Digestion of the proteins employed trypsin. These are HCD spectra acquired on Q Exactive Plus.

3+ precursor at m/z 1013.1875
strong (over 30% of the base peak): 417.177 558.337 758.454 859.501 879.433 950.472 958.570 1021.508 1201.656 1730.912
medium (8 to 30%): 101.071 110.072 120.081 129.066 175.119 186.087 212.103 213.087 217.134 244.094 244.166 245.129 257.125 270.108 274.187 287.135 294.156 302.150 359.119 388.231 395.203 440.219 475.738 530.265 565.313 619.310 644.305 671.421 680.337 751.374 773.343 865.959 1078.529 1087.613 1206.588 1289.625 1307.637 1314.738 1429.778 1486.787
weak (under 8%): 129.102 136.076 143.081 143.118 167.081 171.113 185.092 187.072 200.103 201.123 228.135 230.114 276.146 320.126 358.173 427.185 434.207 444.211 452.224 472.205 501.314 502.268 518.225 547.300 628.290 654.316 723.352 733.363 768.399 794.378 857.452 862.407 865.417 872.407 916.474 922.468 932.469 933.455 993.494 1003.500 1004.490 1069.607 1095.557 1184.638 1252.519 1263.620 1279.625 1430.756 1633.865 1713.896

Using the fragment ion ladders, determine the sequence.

The precursor appears at m/z 1013.1875 with charge 3+; its neutral mass is 3036.541 Da.

y series read C-terminus first; origin at water plus a proton (19.018):
y1 175.119: +156.101 = R
y2 274.187: +99.068 = V
y3 388.231: +114.044 = N
y4 501.314: +113.083 = L/I
y5 558.337: +57.023 = G
y6 671.421: +113.084 = L/I
y7 758.454: +87.033 = S
y8 859.501: +101.047 = T
y9 958.570: +99.069 = V
y10 1087.613: +129.043 = E
y11 1201.656: +114.043 = N
y12 1314.738: +113.082 = L/I
y13 1429.778: +115.040 = D
y14 1486.787: +57.009 = G
y15 1633.865: +147.078 = F
y16 1730.912: +97.047 = P
From the final y ion to the whole peptide (MH+): 1306.64 = a gap, left open

Reading the b ions from the N-terminus, with a proton (1.007) as the start:
b 294.156: +293.149 = a mass that would fit H + R
b 395.203: +101.047 = T
b 452.224: +57.021 = G
b 565.313: +113.089 = L/I
b 680.337: +115.024 = D
b 751.374: +71.037 = A
b 879.433: +128.059 = Q
b 950.472: +71.039 = A
b 1021.508: +71.036 = A
b 1078.529: +57.021 = G
b 1206.588: +128.059 = Q
b 1307.637: +101.049 = T

Sequence with mass gaps: <gap 293.149>TGLDAQAAGQTPFGDLNEVTSLGLNVR. L is written for L/I.

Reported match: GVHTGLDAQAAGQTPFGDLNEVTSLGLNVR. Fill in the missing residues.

GVH accounts for the 293.149 gap (calc. 293.149).
The peptide's calculated mass is 3036.526 Da.

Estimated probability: 99%
Fragment assignments: 101.071 [imm Q], 110.072 [imm H], 120.081 [imm F], 129.066 [AG internal], 129.102 [a2], 143.081 [AA internal], 143.118 [GL-CO internal], 171.113 [GL internal], 175.119 [y1], 186.087 [GQ internal], 187.072 [DA internal], 200.103 [AQ internal], 201.123 [VT internal], 212.103 [QT-H2O internal], 217.134 [PF-CO internal], 228.135 [LN internal], 230.114 [QT internal], 244.094 [NE internal], 245.129 [PF internal], 257.125 [AGQ internal], 274.187 [y2], 276.146 [b3-H2O], 287.135 [GQT internal], 294.156 [b3], 302.150 [PFG internal], 320.126 [FGD internal], 358.173 [AGQT internal], 388.231 [y3], 395.203 [b4], 417.177 [PFGD internal], 440.219 [b9^2], 444.211 [NEVT internal], 452.224 [b5], 472.205 [DLNE internal], 475.738 [b10^2], 501.314 [y4], 530.265 [PFGDL internal], 547.300 [b6-H2O], 558.337 [y5], 565.313 [b6], 644.305 [PFGDLN internal], 654.316 [b14^2], 671.421 [y6], 680.337 [b7], 733.363 [b8-H2O], 751.374 [b8], 758.454 [y7], 857.452 [y16-NH3^2], 859.501 [y8], 862.407 [b18^2], 865.959 [y16^2], 879.433 [b9], 916.474 [y17^2], 950.472 [b10], 958.570 [y9], 1003.500 [b11-H2O], 1004.490 [b11-NH3], 1021.508 [b11], 1069.607 [y10-H2O], 1078.529 [b12], 1087.613 [y10], 1184.638 [y11-NH3], 1201.656 [y11], 1206.588 [b13], 1289.625 [b14-H2O], 1307.637 [b14], 1314.738 [y12], 1429.778 [y13], 1486.787 [y14], 1633.865 [y15], 1713.896 [y16-NH3], 1730.912 [y16]